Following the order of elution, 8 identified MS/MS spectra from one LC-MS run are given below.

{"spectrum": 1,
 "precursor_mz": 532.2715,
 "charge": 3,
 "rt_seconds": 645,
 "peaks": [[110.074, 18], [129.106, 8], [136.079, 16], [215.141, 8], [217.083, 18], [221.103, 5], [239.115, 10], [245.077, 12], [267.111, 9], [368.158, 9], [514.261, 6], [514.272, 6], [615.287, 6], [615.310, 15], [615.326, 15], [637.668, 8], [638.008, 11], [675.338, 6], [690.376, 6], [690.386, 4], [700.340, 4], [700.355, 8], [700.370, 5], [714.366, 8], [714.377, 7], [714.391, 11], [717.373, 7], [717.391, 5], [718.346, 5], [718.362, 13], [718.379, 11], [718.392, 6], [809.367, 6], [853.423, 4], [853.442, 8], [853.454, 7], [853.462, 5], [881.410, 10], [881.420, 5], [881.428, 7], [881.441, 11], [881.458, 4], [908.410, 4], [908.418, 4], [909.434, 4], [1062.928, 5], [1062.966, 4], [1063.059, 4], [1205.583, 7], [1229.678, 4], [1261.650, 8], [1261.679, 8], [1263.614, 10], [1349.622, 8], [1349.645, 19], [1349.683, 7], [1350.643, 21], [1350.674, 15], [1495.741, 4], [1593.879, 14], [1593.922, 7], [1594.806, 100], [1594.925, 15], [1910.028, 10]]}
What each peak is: 514.261 y4, 615.310 y5, 700.355 b7-H2O, 714.377 y6, 718.362 b7, 881.428 b8, 1495.741 y13, 1594.806 prec
Sequence: VGRNFGSYVTHETK
Conf.: 0.90
Monoisotopic mass: 1593.7900 Da
Intensity explained: 25%

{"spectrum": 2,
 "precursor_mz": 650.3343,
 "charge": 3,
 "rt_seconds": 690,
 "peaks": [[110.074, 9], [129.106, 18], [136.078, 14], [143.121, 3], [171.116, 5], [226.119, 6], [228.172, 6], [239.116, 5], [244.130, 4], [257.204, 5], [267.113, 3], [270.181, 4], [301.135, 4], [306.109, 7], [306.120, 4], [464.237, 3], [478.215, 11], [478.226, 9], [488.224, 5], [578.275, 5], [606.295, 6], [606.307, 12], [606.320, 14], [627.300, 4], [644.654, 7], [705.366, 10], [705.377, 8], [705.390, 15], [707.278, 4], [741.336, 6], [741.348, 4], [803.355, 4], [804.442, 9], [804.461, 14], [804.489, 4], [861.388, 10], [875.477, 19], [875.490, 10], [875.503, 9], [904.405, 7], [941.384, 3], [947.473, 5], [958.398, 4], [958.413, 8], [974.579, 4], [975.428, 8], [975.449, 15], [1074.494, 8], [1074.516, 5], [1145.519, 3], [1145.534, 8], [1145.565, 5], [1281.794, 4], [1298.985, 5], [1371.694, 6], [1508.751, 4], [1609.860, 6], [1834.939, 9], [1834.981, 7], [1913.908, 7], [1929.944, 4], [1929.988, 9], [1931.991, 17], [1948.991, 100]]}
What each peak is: 110.074 immonium H, 136.078 immonium Y, 270.181 int(VAV), 478.215 y4, 488.224 b8²⁺, 578.275 b5, 606.307 y5, 644.654 prec-NH3³⁺, 705.377 y6, 741.336 b6, 804.442 y7, 875.477 y8, 904.405 b7, 958.398 b8-NH3, 975.428 b8, 1074.494 b9, 1145.534 b10, 1371.694 y12, 1508.751 y13, 1834.939 y16
Sequence: NPQTHYYAVAVVKKDTD
Conf.: 0.99
Monoisotopic mass: 1947.9690 Da
Intensity explained: 29%
Protein match: Serotransferrin (TF, Q29443)
Taxon: Bos taurus

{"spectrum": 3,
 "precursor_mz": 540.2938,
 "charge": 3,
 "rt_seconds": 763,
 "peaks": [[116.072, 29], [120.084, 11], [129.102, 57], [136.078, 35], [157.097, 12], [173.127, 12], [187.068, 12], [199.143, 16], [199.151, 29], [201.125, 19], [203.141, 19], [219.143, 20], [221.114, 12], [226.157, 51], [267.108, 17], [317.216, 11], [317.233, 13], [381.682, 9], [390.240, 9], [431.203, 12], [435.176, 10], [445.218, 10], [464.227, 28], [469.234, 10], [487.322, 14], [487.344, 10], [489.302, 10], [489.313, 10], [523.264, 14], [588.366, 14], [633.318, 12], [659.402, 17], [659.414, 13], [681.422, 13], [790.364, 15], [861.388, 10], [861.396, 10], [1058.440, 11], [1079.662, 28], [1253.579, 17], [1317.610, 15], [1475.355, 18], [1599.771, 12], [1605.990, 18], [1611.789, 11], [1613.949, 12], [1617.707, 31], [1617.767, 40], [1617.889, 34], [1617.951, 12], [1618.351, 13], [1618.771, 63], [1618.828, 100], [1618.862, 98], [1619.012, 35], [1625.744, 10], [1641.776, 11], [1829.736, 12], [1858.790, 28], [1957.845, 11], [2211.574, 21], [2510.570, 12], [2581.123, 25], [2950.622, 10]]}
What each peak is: 136.078 immonium Y, 390.240 y3, 431.203 b7²⁺, 464.227 b4, 489.302 y4, 588.366 y5, 659.414 y6, 790.364 b6, 861.388 b7, 1618.862 prec
Sequence: PQTHYYAVAVVKKD
Conf.: 0.90
Monoisotopic mass: 1617.8515 Da
Intensity explained: 18%
Protein match: Serotransferrin (TF, Q29443)
Taxon: Bos taurus

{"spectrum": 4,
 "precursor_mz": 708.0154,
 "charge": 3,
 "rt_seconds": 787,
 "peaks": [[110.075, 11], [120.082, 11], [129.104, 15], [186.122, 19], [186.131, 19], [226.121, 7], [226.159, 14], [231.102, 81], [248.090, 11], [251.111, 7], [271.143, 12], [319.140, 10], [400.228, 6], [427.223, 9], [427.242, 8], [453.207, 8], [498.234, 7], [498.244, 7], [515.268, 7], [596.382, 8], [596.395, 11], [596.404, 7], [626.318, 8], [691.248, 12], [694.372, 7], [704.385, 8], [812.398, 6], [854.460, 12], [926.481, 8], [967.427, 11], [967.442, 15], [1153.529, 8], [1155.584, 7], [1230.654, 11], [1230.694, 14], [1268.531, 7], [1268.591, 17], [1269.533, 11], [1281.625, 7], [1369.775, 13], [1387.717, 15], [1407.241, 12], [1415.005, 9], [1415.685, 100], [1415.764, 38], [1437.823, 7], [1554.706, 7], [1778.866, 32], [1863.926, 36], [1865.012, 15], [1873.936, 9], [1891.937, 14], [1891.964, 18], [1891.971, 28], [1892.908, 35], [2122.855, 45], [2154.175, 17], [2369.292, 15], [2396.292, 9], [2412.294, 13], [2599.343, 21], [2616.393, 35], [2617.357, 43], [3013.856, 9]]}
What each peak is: 231.102 y2, 498.234 b4, 626.318 b5, 854.460 y7, 967.442 b8, 1153.529 b9, 1155.584 y9, 1268.531 b10, 1778.866 b14, 1873.936 b15-H2O, 1891.937 b15
Sequence: PEDRKPEDWDERPKIPD
Conf.: 0.90
Monoisotopic mass: 2121.0127 Da
Intensity explained: 19%
Protein match: Calnexin (CANX, P27824)
Taxon: Homo sapiens

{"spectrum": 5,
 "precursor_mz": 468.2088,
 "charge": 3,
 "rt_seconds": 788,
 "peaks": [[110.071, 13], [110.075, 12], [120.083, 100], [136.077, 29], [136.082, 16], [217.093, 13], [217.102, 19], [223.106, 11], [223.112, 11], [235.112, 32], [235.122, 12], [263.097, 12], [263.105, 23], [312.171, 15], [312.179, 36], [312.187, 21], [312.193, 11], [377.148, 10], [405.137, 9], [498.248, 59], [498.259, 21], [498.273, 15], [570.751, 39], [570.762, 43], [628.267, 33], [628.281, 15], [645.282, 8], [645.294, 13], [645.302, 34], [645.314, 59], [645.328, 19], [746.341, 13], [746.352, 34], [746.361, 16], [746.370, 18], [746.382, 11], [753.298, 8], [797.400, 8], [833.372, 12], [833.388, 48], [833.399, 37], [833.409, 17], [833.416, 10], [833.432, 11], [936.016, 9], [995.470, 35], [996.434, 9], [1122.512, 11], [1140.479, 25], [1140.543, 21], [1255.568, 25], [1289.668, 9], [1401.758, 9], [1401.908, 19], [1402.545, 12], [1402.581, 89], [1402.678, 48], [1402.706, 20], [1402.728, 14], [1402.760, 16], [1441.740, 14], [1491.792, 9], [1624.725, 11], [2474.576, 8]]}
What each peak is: 110.071 immonium H, 120.083 immonium F, 136.077 immonium Y, 235.112 a2, 263.105 b2, 312.179 y2, 498.248 y4, 570.762 y10²⁺, 628.267 y11²⁺, 628.281 y5-NH3, 645.314 y5, 746.361 y6, 833.388 y7, 996.434 y8, 1122.512 y10-H2O
Sequence: FDGSYSTFGEHR
Conf.: 0.99
Monoisotopic mass: 1401.5949 Da
Intensity explained: 37%
Protein match: Alpha-2-macroglobulin (A2M, Q7SIH1)
Taxon: Bos taurus

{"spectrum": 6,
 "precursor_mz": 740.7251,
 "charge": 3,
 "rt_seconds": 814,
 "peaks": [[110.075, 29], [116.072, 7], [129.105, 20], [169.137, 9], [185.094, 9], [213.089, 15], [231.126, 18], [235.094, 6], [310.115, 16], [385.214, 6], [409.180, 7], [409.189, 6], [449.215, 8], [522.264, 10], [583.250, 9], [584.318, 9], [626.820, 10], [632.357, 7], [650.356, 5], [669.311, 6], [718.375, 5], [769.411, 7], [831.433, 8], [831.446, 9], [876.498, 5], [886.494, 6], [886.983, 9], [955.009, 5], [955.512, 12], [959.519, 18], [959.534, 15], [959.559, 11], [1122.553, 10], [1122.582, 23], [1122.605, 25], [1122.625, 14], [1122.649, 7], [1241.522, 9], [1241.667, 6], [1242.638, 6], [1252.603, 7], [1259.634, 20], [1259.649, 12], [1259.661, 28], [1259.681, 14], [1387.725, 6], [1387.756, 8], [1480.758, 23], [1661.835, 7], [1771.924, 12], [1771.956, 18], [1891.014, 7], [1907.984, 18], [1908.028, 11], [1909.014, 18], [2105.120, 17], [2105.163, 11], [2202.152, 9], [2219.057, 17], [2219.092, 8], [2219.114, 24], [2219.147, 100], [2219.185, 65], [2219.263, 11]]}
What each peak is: 185.094 a2, 213.089 b2, 449.215 b4, 831.433 y8, 955.009 y17²⁺, 959.534 y9, 1122.582 y10, 1242.638 y11-NH3, 1259.649 y11, 1387.756 y12, 1771.956 y16, 1891.014 y17-H2O, 1909.014 y17, 2105.120 y19
Sequence: DPVHGDVIKHYKIRSLDNGG
Conf.: 0.90
Monoisotopic mass: 2219.1447 Da
Intensity explained: 19%
Protein match: Tyrosine-protein kinase Lyn (LYN, P07948)
Taxon: Homo sapiens

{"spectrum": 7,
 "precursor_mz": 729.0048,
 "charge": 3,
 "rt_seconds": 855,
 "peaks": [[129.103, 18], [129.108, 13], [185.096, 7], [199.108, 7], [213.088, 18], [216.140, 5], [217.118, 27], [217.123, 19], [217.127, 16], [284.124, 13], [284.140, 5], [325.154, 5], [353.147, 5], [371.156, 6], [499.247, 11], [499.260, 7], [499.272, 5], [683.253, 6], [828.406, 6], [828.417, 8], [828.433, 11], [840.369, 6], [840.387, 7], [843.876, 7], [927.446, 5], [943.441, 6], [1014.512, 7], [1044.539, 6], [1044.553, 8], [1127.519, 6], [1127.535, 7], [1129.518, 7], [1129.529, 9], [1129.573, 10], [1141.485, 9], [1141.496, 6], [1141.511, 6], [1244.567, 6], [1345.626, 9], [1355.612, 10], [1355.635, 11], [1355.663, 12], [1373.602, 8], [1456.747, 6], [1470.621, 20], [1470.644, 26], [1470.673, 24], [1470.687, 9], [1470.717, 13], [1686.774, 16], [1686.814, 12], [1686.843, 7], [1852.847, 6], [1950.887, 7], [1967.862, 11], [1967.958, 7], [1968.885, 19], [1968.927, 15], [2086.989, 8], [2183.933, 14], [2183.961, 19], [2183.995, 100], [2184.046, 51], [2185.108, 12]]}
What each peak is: 199.108 y2-H2O, 213.088 b2, 217.118 y2, 284.124 b3, 353.147 b4-H2O, 371.156 b4, 499.247 b5, 840.369 b8, 843.876 y14²⁺, 927.446 b16²⁺, 1044.539 y9, 1141.485 b10, 1345.626 y11, 1686.774 y14, 1950.887 b17-H2O, 1968.885 b17
Sequence: PDASKPEDWDERAKIDDPT
Conf.: 0.90
Monoisotopic mass: 2183.9971 Da
Intensity explained: 22%
Protein match: Calreticulin (CALR, P27797)
Taxon: Homo sapiens

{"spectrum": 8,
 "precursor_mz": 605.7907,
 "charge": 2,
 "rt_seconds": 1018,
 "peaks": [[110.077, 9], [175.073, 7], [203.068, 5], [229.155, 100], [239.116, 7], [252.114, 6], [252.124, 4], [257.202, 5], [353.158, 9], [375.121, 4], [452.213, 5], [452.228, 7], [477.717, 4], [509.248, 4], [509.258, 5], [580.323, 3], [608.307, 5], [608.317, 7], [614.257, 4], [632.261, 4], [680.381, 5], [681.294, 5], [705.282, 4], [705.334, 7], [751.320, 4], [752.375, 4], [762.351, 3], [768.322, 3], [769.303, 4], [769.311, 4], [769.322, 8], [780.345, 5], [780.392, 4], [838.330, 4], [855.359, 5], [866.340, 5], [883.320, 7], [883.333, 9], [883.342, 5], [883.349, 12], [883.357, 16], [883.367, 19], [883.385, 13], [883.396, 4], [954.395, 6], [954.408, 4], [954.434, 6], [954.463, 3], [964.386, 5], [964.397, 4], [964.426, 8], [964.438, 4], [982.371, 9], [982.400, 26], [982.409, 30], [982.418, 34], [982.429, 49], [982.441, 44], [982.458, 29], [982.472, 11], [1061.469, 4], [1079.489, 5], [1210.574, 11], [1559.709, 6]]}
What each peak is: 175.073 a2, 203.068 b2, 229.155 y2, 353.158 int(THN), 375.121 b4, 452.228 int(VTHN), 614.257 b7-H2O, 632.261 b7, 680.381 y6, 751.320 b8-H2O, 769.311 b8, 866.340 b9-NH3, 883.357 b9, 954.434 a10, 964.426 b10-H2O, 982.418 b10, 1061.469 b11-H2O, 1079.489 b11, 1210.574 prec
Sequence: DSGDGVTHNVPI
Conf.: 0.99
Monoisotopic mass: 1209.5626 Da
Intensity explained: 37%

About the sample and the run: Organism(s): Homo sapiens. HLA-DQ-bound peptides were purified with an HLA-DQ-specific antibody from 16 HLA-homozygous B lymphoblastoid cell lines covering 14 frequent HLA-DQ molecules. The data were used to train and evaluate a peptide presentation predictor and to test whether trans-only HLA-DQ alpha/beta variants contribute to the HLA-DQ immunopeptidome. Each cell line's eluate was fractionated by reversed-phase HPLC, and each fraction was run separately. Sample conditions: run type: fraction series; strain: IHW09100; material: HLA-homozygous B lymphoblastoid cells; medium: RPMI with 15% fetal bovine serum and sodium pyruvate; extract: HLA-DQ-bound peptides (SPVL3 antibody affinity eluate); fraction: RP-HPLC fraction 18. The peptides under study were measured in the absence of a protease digestion step. Instrument = TripleTOF 5600.